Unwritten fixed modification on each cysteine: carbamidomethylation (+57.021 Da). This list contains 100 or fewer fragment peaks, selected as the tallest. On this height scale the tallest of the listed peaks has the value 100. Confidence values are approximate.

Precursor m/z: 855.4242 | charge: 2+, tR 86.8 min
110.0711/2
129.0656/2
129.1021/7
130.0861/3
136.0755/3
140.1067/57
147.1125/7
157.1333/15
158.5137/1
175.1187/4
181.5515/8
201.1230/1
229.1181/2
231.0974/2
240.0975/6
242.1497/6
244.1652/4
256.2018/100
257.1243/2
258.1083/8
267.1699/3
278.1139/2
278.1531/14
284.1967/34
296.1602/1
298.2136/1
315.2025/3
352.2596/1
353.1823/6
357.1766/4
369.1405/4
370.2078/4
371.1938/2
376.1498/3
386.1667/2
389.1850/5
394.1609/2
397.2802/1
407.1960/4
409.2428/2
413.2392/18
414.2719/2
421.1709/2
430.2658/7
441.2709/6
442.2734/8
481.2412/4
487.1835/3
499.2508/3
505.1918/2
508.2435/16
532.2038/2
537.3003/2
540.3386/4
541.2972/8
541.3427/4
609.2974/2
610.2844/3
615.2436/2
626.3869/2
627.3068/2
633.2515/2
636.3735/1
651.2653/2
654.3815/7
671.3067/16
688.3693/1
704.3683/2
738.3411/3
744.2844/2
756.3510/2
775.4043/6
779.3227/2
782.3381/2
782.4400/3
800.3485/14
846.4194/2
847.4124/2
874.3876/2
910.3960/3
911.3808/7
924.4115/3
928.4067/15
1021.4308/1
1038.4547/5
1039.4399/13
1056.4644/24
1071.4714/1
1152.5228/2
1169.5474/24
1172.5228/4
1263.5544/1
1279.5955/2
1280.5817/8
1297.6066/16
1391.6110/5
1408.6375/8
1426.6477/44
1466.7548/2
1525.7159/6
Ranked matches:
  K[+56.0262]VEQLQQEYTEMK | 90%
Molecular formula: C74H120N18O26S; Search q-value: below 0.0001; From protein: E3 ubiquitin/ISG15 ligase TRIM25 (TRIM25, Q14258); Residues: 237-249; Species: Homo sapiens; Measured neutral mass: 1708.834 Da
Assigned peaks: 129.1021 = y1-H2O, 130.0861 = y1-NH3, 136.0755 = immonium Y, 147.1125 = y1, 157.1333 = a1, 201.1230 = VE-CO internal, 229.1181 = VE internal, 231.0974 = TE internal, 240.0975 = EQ-H2O internal, 242.1497 = QL internal, 256.2018 = a2, 257.1243 = QQ internal, 258.1083 = EQ internal, 267.1699 = b2-NH3, 278.1531 = y2, 284.1967 = b2, 353.1823 = EQL-H2O internal, 357.1766 = VEQ internal, 370.2078 = QLQ internal, 371.1938 = EQL internal, 376.1498 = EYT-H2O internal, 386.1667 = QQE internal, 389.1850 = y3-H2O, 394.1609 = EYT internal, 407.1960 = y3, 413.2392 = b3, 421.1709 = QEY internal, 499.2508 = EQLQ internal, 508.2435 = y4, 541.2972 = b4, 626.3869 = a5, 636.3735 = b5-H2O, 654.3815 = b5, 671.3067 = y5, 782.3381 = y6-H2O, 782.4400 = b6, 800.3485 = y6, 846.4194 = precursor-H2O^2, 910.3960 = y7-H2O, 911.3808 = y7-NH3, 928.4067 = y7, 1038.4547 = y8-H2O, 1039.4399 = y8-NH3, 1056.4644 = y8, 1152.5228 = y9-NH3, 1169.5474 = y9, 1279.5955 = y10-H2O, 1280.5817 = y10-NH3, 1297.6066 = y10, 1408.6375 = y11-H2O, 1426.6477 = y11, 1525.7159 = y12

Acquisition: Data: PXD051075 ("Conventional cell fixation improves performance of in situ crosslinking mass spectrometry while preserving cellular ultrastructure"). Species in the dataset: Escherichia coli and Homo sapiens. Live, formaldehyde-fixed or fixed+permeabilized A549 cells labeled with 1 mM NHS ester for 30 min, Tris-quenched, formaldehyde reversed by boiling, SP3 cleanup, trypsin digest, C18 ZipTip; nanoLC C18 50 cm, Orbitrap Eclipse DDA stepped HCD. Sample conditions: strain: A549; material: cells; treatment: 4% formaldehyde fixation; dose: 1 mM labeling reagent; time: 30 min labeling; medium: Ham's F-12K with 10% FBS. Digested with trypsin. Fragment spectra were generated by HCD and measured on Orbitrap Eclipse.